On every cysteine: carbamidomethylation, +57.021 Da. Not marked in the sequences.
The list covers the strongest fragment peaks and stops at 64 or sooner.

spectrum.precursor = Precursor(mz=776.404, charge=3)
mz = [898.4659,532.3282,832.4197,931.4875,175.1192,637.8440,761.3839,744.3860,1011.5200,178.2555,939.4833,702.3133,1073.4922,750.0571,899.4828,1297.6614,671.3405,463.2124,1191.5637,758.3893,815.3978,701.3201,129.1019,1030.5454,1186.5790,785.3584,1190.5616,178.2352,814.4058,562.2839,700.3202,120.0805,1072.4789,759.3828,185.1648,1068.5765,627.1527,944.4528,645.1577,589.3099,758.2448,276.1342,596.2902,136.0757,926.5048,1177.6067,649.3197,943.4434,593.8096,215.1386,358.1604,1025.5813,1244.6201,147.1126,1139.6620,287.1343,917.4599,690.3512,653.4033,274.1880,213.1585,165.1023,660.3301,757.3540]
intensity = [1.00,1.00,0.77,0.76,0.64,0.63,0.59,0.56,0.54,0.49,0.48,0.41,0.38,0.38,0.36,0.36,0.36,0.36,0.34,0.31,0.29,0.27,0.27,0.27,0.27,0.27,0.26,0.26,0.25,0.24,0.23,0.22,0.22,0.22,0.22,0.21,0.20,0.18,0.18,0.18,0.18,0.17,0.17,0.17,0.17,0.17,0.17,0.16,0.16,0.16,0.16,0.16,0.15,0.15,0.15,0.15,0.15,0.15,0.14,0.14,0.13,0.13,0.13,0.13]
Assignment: FQSGDHIIITGQVVAAQVNSDK - 99%
PTMs: none
Monoisotopic mass: 2326.1917 Da
Intensity explained: 31%
Backbone bonds with an ion: 11 of 21
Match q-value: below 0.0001
Protein: Flavin reductase-like, FMN-binding protein (Moth_2205, Q2RGE5)
Organism: Moorella thermoacetica
Observed mass: 2326.190 Da
Residues whose order the peaks leave open: F1-Q2, S3-I7, T10-Q12, N19-D21
Identified fragments: y1 147.1126, y4 463.2124, y5 562.2839, y6 690.3512, y7 761.3839, y8 832.4197, y9 931.4875, y10 1030.5454, b2 276.1342, b7 785.3584, b9 1011.5200, b12 1297.6614, b12^2 649.3197, y1-H2O 129.1019, y8-H2O 814.4058, y8-NH3 815.3978, internal TGQ 287.1343, immonium F 120.0805

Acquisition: The sample comes from Moorella thermoacetica ATCC 39073. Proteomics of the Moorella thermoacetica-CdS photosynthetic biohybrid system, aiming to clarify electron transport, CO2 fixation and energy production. Sample details: strain: ATCC 39073. Protein digestion was performed with trypsin. Instrument = Orbitrap Fusion Lumos; fragmentation = HCD.